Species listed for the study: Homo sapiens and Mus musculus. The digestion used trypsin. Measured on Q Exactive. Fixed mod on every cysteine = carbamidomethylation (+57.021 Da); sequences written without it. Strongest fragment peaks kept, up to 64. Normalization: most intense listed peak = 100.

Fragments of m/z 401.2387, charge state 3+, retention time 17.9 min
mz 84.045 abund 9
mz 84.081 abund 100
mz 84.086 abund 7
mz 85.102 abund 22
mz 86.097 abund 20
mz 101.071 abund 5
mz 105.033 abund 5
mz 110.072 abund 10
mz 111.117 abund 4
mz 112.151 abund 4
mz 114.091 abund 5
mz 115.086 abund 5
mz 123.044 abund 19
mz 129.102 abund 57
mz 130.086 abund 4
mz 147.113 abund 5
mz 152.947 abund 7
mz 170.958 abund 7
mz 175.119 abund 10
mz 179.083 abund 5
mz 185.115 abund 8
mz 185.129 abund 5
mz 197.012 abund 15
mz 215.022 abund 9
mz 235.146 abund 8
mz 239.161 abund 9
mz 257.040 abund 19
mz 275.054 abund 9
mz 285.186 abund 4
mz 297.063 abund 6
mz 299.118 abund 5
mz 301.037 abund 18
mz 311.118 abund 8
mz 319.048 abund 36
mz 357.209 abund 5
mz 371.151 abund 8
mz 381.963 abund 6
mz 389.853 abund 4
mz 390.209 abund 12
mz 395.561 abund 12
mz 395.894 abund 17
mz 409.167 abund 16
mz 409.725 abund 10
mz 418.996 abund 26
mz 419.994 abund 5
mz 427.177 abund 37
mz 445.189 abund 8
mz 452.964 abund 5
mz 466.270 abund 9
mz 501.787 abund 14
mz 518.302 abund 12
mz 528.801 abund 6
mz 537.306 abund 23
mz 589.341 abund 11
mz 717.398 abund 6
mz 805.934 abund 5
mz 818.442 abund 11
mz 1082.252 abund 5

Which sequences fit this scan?
KAALTQAKSQR
Confidence in the match: very strong

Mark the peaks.
175.119 [y1] | 390.209 [y3] | 518.302 [y4] | 589.341 [y5] | 717.398 [y6] | 818.442 [y7] | 409.725 [y7(2+)] | 466.270 [y8(2+)] | 501.787 [y9(2+)] | 537.306 [y10(2+)] | 395.561 [prec-NH3(3+)] | 84.045 [imm(Q-NH3)] | 84.081 [imm(K-NH3)] | 86.097 [imm(L/I)] | 101.071 [imm(Q)] | 395.894 [prec-NH3(3+) 13C]

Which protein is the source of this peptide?
Splicing factor 45 (RBM17, Q96I25, Homo sapiens), residues 34 to 44; the same sequence is also encoded elsewhere (other genes: 1).

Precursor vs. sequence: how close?
Taking 401.2386 as the calculated m/z, the error equals +0.3 ppm.

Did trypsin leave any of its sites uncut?
missed=2; after K1 and K8.